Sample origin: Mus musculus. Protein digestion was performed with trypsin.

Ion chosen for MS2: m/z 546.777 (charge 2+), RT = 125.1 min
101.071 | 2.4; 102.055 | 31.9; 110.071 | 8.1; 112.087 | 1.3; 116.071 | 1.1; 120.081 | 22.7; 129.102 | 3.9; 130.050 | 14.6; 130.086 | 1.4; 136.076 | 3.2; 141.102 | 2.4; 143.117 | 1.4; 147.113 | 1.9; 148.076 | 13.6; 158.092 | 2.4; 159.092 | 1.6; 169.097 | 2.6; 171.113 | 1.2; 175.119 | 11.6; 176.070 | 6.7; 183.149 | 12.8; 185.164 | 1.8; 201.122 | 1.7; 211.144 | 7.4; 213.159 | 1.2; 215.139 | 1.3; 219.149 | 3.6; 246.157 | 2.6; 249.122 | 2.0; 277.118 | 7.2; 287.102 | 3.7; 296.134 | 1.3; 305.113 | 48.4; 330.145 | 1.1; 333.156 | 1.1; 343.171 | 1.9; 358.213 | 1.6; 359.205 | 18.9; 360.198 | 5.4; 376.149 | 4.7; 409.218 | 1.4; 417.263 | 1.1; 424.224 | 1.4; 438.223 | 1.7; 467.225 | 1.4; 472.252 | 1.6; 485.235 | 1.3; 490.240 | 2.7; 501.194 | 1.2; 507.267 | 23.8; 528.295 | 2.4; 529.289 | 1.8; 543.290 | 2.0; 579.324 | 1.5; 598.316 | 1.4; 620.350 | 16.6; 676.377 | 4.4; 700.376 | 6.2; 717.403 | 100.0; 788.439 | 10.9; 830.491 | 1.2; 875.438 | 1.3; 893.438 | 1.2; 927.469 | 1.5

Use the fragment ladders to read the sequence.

The neutral mass is 1091.539 Da for the 2+ precursor at m/z 546.777.

Stepping through the y ions from the C-terminus, beginning from water plus a proton (19.018):
y1 175.119: +156.101 = R
y2 246.157: +71.038 = A
y3 360.198: +114.041 = N
y4 507.267: +147.069 = F
y5 620.350: +113.083 = L/I
y6 717.403: +97.053 = P
y7 788.439: +71.036 = A
The whole peptide (MH+) lies 304.11 above the last y ion, matching a stretch that the mass alone does not identify

From the N-terminus, the b series, with one proton (1.007) as its origin:
b1 176.070: +175.063 = F with the terminal +27.99
b2 305.113: +129.043 = E
b3 376.149: +71.036 = A

It matches [+27.9949]-FEAPLFNAR, which is 1091.540 Da by calculation. The masses do not tell L from I, so that choice is not read from the ladders.

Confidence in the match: 85%
Fragment annotation: 175.119 = y1; 246.157 = y2; 360.198 = y3; 507.267 = y4; 620.350 = y5; 717.403 = y6; 359.205 = y6(2+); 788.439 = y7; 176.070 = b1; 305.113 = b2; 376.149 = b3; 158.092 = y1-NH3; 343.171 = y3-NH3; 490.240 = y4-NH3; 700.376 = y6-NH3; 287.102 = b2-H2O; 148.076 = a1; 277.118 = a2; 141.102 = int(AP-CO); 169.097 = int(AP); 183.149 = int(PL-CO); 211.144 = int(PL); 333.156 = int(FNA); 358.213 = int(PLF); 472.252 = int(PLFN); 543.290 = int(PLFNA); 102.055 = imm(E); 112.087 = imm(R-NH3); 120.081 = imm(F)